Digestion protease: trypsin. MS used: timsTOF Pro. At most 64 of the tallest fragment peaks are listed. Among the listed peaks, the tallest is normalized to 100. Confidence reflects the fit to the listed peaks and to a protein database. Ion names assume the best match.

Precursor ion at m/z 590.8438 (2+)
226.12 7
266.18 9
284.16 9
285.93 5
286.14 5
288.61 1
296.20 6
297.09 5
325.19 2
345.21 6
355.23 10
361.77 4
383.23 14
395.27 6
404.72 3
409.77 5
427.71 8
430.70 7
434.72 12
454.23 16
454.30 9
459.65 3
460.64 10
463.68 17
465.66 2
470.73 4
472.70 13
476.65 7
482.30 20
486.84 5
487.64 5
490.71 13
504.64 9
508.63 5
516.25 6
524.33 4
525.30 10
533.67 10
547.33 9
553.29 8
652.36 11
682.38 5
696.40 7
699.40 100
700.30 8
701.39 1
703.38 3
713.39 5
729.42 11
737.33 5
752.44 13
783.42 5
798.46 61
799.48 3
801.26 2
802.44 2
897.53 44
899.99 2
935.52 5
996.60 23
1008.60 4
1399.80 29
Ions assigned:
internal-PAG	226.12
b3	284.16
internal-VPAG	325.19
a4	355.23
b4	383.23
internal-PVVV	395.27
internal-PAGVE	454.23
a5	454.30
b5	482.30
y11++	547.33
y7-NH3	682.38
y7	699.40
y8	798.46
y9	897.53
b10	935.52
y10	996.60
Peptide call: SPVVVPAGVEVK - secure, 99%
Bond coverage: 6 of 11
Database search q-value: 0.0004
Measured neutral mass: 1179.673 Da
Order taken from the database: P6-E10, V11-K12